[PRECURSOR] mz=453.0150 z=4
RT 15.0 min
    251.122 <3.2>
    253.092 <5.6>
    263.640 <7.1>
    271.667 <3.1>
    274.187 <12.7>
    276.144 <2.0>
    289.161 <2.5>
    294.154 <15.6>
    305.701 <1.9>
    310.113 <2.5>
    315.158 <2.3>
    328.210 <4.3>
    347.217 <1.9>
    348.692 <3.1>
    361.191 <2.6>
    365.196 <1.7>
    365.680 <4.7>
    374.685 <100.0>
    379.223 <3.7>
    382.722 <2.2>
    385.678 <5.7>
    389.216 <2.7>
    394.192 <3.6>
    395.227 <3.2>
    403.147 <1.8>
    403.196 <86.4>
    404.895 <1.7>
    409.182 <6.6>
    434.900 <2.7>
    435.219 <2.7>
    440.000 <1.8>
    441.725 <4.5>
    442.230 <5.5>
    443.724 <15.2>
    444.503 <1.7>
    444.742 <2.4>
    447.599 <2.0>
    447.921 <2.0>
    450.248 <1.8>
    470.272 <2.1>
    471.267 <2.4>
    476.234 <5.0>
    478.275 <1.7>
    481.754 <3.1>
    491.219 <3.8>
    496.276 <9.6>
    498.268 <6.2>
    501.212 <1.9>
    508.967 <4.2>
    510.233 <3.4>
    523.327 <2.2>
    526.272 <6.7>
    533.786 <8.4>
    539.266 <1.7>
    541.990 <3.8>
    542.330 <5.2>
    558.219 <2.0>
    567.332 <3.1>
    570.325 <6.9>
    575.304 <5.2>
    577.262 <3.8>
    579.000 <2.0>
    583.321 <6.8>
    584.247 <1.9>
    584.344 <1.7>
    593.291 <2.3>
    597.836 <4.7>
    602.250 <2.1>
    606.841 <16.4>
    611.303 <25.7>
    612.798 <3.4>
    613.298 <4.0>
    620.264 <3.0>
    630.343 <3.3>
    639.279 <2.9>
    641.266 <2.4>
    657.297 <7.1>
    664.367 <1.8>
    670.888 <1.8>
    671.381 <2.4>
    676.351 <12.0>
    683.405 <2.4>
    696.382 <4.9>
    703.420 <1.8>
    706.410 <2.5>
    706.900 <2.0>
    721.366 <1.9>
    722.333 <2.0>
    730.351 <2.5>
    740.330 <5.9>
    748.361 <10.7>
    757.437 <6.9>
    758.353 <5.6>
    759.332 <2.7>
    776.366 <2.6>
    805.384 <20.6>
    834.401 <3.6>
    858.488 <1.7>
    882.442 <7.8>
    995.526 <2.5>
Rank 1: GQVLAKPGSITPHTKFK [high, 90%]
Formula: C83H137N23O22
Theoretical neutral mass: 1808.0309 Da
Share of listed intensity explained: 9%
Backbone bonds with an ion: 8 of 16
What each peak is:
* 523.33 = y4
* 757.44 = y6
* 379.22 = y6 2+
* 858.49 = y7
* 606.84 = y11 2+
* 404.90 = y11 3+
* 670.89 = y12 2+
* 447.60 = y12 3+
* 706.41 = y13 2+
* 471.27 = y13 3+
* 508.97 = y14 3+
* 541.99 = y15 3+
* 597.84 = y11-H2O 2+
Apparently also in the isolation window: GHVALGEGLHDVR/3 at m/z 453.91, with y2 274.19, b3 294.15, b4 365.20, y3 389.22, b5 478.28, y4 526.27, y6 696.38, b8 721.37, y8 882.44, y9 995.53

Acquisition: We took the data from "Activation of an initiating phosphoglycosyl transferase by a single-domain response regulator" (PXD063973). Sample origin: Myxococcus xanthus DK 1622. Sample conditions: strain: DK1622 background; material: cells. Cleavage enzyme: trypsin. Instrument: Orbitrap Exploris 480; fragmentation: HCD.